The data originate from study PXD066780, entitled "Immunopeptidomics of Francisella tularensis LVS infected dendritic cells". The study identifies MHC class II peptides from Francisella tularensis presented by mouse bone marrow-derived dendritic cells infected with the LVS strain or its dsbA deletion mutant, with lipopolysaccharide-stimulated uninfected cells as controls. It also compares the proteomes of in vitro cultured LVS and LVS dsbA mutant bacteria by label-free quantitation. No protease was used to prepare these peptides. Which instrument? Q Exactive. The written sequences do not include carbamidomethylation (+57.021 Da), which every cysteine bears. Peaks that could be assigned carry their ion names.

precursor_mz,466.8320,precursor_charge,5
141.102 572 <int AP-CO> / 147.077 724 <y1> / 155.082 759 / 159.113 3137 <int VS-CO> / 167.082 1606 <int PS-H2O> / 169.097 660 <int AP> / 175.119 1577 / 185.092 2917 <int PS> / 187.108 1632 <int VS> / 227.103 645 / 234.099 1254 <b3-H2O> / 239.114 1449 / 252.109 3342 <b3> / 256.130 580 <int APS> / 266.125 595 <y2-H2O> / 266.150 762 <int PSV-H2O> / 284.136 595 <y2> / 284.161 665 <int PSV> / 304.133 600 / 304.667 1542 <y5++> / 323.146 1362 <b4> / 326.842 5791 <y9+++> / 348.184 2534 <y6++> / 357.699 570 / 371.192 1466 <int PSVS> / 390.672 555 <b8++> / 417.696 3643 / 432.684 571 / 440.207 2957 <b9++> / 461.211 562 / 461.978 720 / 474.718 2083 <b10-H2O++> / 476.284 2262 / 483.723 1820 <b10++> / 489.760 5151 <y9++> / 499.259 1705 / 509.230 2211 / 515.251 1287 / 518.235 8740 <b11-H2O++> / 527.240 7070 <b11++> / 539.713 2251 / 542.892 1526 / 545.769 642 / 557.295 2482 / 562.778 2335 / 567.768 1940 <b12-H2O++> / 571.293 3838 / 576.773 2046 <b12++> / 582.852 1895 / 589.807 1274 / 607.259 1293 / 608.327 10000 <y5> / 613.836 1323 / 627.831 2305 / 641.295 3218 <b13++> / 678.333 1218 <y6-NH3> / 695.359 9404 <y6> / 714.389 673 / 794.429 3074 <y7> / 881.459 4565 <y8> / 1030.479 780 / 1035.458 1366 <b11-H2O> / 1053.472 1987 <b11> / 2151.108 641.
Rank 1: GGHADGREVSSVEAPSVSPARHQ 99%
Monoisotopic mass: 2329.1159 Da
Error: +3.3 ppm
Matched intensity: 70%
Bond coverage: 15 of 22
From protein: Low-density lipoprotein receptor-related protein 12 (Lrp12, Q8BUJ9)
Measured neutral mass: 2329.124 Da
Order not shown by the fragments: G1-H3, D5-E8, P19-R21